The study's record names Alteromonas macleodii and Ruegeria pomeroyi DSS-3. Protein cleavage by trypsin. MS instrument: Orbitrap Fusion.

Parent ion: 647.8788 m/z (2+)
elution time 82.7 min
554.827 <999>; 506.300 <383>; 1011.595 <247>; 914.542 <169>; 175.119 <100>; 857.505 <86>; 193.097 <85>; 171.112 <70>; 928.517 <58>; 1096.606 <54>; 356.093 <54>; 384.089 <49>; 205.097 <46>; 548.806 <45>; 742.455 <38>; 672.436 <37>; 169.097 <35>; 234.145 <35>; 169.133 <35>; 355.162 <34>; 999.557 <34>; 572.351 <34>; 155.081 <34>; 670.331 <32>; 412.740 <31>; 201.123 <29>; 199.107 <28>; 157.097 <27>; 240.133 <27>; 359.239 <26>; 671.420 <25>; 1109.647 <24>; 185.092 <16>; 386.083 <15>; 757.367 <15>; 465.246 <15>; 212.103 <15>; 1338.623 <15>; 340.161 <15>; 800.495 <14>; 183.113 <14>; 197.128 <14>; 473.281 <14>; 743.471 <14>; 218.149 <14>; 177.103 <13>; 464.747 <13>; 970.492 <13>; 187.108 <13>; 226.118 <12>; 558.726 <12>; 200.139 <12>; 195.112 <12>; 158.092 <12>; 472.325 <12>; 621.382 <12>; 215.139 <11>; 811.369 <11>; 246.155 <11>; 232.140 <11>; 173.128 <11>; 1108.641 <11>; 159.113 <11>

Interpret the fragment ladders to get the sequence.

The neutral mass of the precursor (m/z 647.8788, 2+) is 1293.743 Da.

y ladder (C-terminus first), start = water + proton (19.018):
y1 175.119: +156.101 = R
y2 246.155: +71.036 = A
y3 359.239: +113.084 = L/I
y4 472.325: +113.086 = L/I
y6 672.436: +200.111 = a mass that would fit L/I + S, or T + V
y7 743.471: +71.035 = A
y8 800.495: +57.024 = G
y9 857.505: +57.010 = G
y10 914.542: +57.037 = G
y11 1011.595: +97.053 = P
y12 1108.641: +97.046 = P
Between the last y ion and the whole peptide (MH+): 186.11 = a mass that would fit S + V

Putting the steps together: (186.11 Da)PPGGGA(200.111 Da)LLAR. This is not a full sequence. Leu and Ile weigh the same, so both are written L.

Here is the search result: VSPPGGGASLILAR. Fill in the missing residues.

186.11: VS, 186.100 by calculation
200.111: SL, 200.116 by calculation
Its calculated mass is 1293.740 Da, and the precursor gives 1293.743.

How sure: 99%
Fragment annotation:
y12++	554.827
y11++	506.300
y11	1011.595
y10	914.542
y1	175.119
y9	857.505
y6	672.436
b2-H2O	169.097
internal PG	155.081
internal SL	201.123
internal SP-CO	157.097
y3	359.239
internal SP	185.092
internal PGG	212.103
internal PGGGA	340.161
y8	800.495
internal SL-H2O	183.113
y7	743.471
b2	187.108
internal PP	195.112
y1-NH3	158.092
y4	472.325
y2	246.155
internal SL-CO	173.128
y12	1108.641
a2	159.113